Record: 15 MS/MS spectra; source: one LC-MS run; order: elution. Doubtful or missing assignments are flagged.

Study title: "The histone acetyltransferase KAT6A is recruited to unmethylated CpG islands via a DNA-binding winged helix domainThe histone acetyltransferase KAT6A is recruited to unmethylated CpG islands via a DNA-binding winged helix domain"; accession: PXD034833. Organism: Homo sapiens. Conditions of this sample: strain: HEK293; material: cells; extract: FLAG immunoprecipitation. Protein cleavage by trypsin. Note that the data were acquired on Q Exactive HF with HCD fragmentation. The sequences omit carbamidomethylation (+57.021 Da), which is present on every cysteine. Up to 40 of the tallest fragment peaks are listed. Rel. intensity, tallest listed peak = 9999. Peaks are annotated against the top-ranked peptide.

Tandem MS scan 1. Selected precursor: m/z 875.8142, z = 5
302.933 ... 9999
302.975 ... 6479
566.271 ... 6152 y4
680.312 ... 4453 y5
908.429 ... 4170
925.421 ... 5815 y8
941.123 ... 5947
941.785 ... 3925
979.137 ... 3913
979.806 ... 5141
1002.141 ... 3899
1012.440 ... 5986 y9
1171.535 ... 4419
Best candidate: QPPQPQQQQRPQQQQPHHPQTESVNSYSASGSTNPYMR as its M+3 isotope
Conf.: 55%

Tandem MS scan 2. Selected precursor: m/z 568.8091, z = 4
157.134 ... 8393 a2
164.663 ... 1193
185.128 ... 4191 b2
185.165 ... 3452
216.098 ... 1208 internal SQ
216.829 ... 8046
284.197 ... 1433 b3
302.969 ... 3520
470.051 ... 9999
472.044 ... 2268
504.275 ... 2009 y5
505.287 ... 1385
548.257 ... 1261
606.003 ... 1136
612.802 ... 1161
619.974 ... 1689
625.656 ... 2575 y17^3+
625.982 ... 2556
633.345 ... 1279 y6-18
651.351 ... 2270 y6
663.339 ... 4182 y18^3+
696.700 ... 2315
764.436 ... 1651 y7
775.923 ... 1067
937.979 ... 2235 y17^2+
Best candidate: ALVIGKDHESKNSQLFAASQK as its M+1 isotope
Conf.: 90%

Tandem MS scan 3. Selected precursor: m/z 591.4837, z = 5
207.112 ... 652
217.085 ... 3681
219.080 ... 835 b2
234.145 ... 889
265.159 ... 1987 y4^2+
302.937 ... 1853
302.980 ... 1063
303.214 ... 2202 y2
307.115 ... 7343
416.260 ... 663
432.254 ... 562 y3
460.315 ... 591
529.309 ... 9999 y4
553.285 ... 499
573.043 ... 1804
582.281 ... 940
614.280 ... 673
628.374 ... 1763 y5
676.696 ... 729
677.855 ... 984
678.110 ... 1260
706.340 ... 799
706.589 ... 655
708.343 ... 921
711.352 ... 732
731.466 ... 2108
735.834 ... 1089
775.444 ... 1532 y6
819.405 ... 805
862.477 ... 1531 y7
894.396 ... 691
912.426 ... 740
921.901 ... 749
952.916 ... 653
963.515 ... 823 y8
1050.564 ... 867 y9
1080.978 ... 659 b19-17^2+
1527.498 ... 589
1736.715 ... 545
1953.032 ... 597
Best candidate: MSSEMHSLHNHLQSPWSTSFVPEKR as its M+1 isotope
Conf.: 85%

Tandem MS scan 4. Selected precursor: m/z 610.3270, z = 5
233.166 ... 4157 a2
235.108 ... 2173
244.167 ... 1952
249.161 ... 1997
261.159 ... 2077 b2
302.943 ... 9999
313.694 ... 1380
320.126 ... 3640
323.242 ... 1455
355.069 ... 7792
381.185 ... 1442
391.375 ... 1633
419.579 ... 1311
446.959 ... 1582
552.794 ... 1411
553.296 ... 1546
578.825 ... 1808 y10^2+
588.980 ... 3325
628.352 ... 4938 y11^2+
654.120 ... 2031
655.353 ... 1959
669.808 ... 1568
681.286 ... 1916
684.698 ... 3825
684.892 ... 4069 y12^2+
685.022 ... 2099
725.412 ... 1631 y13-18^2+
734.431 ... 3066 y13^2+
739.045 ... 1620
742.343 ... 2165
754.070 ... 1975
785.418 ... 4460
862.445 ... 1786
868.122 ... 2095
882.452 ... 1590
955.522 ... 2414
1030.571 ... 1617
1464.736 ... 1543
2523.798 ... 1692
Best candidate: FLNADVQGIHSENGPVLVEELGKKHTSK as its M+1 isotope
Conf.: 40%
Other contenders: FLNADVQGIHSEN(deam)GPVLVEELGKKHTSK, 15%

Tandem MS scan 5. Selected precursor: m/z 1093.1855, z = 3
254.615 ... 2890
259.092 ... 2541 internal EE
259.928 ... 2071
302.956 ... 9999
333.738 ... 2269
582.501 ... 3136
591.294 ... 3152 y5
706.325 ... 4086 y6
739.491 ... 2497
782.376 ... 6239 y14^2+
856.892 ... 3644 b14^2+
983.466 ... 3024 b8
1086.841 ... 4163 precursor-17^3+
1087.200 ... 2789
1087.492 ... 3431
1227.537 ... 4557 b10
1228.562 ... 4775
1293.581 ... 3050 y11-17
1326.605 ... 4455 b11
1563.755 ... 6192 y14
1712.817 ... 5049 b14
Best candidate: ELEEQPTREDVKEEPGVQESFLDANMQK as its M+2 isotope
Conf.: 60%

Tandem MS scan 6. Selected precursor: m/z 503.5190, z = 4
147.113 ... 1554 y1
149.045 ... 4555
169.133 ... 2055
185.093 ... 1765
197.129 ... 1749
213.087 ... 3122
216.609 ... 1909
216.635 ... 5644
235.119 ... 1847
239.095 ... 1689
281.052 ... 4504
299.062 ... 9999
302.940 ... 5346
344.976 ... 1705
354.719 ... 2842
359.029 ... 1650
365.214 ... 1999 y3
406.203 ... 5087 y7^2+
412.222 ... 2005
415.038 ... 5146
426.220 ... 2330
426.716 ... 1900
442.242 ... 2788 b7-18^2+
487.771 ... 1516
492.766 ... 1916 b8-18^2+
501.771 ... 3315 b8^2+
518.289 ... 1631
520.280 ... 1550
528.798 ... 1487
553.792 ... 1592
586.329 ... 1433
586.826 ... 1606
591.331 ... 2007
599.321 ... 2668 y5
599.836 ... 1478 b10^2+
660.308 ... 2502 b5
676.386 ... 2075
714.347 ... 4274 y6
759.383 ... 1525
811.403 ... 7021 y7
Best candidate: NPRYEKLTPVPDSFFAK as its M+2 isotope
Conf.: 90%

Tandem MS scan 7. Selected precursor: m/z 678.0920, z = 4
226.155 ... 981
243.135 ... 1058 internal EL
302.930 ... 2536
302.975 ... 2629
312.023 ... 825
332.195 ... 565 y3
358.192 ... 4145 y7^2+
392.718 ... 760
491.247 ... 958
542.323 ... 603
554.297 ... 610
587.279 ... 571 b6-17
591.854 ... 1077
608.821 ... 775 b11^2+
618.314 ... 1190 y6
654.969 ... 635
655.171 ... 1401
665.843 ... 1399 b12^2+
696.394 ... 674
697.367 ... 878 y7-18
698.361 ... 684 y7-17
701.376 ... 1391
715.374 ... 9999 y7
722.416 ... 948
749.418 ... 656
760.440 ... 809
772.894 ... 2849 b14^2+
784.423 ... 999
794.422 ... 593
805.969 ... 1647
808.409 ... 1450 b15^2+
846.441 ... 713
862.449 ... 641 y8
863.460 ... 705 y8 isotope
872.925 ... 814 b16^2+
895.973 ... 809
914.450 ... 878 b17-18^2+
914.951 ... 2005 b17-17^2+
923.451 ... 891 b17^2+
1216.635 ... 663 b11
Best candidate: SKGLSMDRELVNVDAETFPGTQGQK as its M+2 isotope
Conf.: 90%

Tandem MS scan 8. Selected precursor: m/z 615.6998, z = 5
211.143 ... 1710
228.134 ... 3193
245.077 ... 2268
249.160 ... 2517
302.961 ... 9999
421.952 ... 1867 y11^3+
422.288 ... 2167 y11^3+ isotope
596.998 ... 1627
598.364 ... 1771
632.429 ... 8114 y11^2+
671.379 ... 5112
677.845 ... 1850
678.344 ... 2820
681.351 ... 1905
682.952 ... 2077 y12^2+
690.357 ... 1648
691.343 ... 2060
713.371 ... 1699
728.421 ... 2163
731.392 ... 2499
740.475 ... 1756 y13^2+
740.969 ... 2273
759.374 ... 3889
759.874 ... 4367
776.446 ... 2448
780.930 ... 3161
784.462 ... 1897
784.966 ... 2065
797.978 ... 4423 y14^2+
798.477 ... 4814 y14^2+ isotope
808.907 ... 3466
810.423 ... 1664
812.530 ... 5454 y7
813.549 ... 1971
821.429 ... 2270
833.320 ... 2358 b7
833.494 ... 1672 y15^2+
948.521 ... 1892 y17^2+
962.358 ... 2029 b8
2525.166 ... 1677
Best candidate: SKDEEEDEESDDADDTPILKPVSLLRK as its M+1 isotope
Conf.: 90%

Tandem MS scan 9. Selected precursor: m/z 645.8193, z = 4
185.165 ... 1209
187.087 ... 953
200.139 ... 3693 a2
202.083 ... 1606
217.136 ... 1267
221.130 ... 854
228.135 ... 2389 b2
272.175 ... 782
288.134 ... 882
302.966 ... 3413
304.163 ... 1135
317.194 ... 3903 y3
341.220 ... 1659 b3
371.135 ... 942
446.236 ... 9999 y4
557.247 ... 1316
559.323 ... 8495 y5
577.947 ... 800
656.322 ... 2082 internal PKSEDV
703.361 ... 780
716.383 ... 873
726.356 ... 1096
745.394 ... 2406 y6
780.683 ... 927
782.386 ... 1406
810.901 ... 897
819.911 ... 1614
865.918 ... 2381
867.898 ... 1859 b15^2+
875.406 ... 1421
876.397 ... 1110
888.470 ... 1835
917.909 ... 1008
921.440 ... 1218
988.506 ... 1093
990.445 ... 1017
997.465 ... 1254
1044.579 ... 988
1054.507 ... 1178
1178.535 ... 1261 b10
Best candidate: NLIMKGTEMCPKSEDVWLEAAR as its M+2 isotope
Conf.: 90%

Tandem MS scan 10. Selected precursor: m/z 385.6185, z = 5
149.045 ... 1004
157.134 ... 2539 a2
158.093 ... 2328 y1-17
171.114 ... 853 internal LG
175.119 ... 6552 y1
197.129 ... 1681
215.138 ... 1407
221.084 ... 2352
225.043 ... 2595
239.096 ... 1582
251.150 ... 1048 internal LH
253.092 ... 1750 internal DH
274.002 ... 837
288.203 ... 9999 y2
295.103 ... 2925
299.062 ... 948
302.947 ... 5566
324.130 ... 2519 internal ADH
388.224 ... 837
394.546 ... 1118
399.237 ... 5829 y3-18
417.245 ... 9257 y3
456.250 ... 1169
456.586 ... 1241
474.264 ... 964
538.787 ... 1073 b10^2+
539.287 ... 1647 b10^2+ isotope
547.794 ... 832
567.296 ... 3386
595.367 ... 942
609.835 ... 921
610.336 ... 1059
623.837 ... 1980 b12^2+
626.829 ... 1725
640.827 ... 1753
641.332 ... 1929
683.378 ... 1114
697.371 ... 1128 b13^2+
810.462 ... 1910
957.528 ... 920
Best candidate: LADHFGGKLHLGFIEIR as its M+1 isotope
Conf.: 90%

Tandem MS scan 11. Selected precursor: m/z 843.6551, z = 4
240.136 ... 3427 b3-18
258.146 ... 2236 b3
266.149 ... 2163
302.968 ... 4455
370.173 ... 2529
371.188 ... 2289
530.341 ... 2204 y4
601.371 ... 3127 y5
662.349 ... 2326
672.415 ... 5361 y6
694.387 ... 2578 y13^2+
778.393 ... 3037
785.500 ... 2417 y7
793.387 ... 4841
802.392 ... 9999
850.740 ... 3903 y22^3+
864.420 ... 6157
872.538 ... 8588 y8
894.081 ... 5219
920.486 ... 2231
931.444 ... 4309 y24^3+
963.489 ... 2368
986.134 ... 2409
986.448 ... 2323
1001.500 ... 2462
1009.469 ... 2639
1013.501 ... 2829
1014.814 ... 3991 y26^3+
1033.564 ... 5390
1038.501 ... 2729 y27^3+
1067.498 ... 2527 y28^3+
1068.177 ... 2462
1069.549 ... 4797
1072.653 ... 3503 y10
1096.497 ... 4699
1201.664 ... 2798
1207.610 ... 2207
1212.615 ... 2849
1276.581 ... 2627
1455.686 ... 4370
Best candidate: GLSASYLEPDRYDEEEEGEESISLAAIKNR as its M+1 isotope
Conf.: 90%

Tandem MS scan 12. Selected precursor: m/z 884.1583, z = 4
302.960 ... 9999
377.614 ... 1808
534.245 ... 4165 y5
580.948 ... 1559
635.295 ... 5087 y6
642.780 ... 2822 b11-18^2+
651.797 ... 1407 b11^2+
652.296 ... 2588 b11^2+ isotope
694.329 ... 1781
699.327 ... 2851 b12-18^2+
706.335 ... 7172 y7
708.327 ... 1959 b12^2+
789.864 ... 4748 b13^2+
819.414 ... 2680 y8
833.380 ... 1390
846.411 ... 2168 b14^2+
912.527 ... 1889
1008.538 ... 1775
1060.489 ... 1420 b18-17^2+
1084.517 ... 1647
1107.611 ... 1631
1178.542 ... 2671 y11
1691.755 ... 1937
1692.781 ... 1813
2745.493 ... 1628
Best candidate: ELHRESSNFDSIYICPSTFACAQLATGAACR as its M+1 isotope
Conf.: 90%

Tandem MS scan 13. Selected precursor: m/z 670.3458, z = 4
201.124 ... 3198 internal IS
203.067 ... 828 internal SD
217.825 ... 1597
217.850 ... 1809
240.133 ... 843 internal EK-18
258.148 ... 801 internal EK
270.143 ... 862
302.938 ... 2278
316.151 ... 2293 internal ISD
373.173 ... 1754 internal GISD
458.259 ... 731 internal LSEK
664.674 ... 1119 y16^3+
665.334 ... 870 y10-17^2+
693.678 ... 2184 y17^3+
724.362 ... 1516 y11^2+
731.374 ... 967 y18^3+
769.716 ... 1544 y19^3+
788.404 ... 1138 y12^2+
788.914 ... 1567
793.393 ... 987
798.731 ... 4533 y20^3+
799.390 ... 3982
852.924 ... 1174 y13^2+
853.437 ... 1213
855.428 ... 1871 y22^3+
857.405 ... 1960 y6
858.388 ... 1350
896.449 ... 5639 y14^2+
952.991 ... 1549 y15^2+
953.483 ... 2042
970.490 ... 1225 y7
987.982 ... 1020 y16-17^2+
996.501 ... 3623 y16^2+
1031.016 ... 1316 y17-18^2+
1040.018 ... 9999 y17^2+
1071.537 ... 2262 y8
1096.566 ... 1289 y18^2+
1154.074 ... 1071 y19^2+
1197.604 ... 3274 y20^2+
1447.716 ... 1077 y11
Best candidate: IGISDISSLSEKTFQTLECQHKR as its M+1 isotope
Conf.: 99%

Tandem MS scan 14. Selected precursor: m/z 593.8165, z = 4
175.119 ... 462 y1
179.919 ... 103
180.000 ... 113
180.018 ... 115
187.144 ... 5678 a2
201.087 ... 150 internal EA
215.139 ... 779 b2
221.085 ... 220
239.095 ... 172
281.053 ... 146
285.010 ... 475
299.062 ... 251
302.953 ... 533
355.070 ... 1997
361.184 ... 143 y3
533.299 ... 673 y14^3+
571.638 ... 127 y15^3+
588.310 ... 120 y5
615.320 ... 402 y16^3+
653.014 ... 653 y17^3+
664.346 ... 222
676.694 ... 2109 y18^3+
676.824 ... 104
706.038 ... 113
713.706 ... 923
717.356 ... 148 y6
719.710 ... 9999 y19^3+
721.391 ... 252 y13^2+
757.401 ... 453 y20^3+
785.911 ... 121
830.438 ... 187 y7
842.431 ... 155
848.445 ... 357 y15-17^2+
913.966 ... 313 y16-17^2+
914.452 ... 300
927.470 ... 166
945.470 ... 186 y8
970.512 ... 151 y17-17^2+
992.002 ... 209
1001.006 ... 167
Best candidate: TIEALMDRGAIVRDLENLGER as its M+1 isotope
Conf.: 99%

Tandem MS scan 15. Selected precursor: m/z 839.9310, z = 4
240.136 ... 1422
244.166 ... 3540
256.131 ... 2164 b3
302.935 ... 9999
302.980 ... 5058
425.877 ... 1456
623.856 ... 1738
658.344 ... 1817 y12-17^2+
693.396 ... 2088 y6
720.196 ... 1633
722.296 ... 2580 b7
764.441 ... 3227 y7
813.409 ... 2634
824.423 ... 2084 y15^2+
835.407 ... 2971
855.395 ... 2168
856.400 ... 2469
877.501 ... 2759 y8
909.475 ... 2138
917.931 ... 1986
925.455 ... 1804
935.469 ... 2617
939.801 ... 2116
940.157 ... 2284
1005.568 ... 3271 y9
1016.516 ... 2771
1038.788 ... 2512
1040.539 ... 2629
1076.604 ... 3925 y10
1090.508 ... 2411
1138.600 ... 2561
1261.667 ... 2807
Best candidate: SPASDTYIVFGEAKIEDLSQQAQLAAAEKFK as its M+1 isotope
Conf.: 80%
Other contenders: SPASDTYIVFGEAKIEDLSQ(deam)QAQLAAAEKFK, 5%; SPASDTYIVFGEAKIEDLSQQ(deam)AQLAAAEKFK, 5%